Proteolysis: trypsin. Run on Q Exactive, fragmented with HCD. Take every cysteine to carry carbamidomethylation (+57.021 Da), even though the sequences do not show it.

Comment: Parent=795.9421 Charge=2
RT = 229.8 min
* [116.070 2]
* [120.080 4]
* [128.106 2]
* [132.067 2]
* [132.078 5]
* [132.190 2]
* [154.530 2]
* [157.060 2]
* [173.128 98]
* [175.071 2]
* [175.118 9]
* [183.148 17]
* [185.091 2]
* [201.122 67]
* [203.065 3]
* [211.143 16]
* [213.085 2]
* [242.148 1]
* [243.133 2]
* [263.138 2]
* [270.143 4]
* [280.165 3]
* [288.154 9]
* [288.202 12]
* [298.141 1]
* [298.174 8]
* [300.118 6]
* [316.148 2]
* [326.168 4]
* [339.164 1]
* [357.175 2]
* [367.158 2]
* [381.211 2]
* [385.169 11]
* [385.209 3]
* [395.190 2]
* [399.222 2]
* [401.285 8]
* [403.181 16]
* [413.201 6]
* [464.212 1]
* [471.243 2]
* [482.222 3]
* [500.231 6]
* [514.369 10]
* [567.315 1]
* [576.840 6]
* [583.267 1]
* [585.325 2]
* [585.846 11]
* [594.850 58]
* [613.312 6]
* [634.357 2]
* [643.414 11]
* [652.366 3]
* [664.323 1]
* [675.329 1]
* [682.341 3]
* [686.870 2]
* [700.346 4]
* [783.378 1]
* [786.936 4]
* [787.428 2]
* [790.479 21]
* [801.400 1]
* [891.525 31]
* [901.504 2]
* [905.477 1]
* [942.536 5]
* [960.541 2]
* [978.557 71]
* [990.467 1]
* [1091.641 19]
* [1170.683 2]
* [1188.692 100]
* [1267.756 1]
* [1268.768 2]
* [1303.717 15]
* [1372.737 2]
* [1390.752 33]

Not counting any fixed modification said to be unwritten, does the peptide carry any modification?
No modifications to list.

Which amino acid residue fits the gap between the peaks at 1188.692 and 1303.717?
The gap equals 115.025 and corresponds to aspartate (D), which has a residue mass of 115.027.

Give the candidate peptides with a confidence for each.
SLSDPLSTFELILR [firm]

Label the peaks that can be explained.
y10	1188.692
a2	173.128
y8	978.557
b2	201.122
y10^2	594.850
y12	1390.752
y7	891.525
y6	790.479
y9	1091.641
internal-PL-CO	183.148
b4	403.181
internal-PL	211.143
y11	1303.717
y2	288.202
y5	643.414
b4-H2O	385.169
y10-H2O^2	585.846
y4	514.369
y1	175.118
b3	288.154
internal-PLS	298.174
y3	401.285
b5	500.231
internal-LSDP	413.201
b6	613.312
internal-SDP	300.118
b7	700.346
immonium F	120.080
b3-H2O	270.143
internal-DPL	326.168
parent-H2O^2	786.936
b5-H2O	482.222
internal-SD	203.065
y11^2	652.366
internal-PLS-H2O	280.165
b7-H2O	682.341
y8-H2O	960.541
internal-DP	213.085
internal-LSD	316.148
y10-H2O	1170.683
a6	585.325
internal-DP-CO	185.091
y12-H2O^2	686.870
internal-PLST	399.222
internal-EL	243.133
y12-H2O	1372.737
internal-SD-CO	175.071
parent-NH3^2	787.428
internal-PLSTFE	675.329
b8-H2O	783.378
b8	801.400
internal-LSD-H2O	298.141

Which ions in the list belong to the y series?
y1, y2, y3, y4, y5, y6, y7, y8, y9, y10, y11 and y12.

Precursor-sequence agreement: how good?
A theoretical m/z of 795.9405 puts the error at +2.0 ppm.

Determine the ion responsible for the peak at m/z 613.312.
For m/z 613.312, the assignment is b6: the first 6 residues (SLSDPL), charge 1+.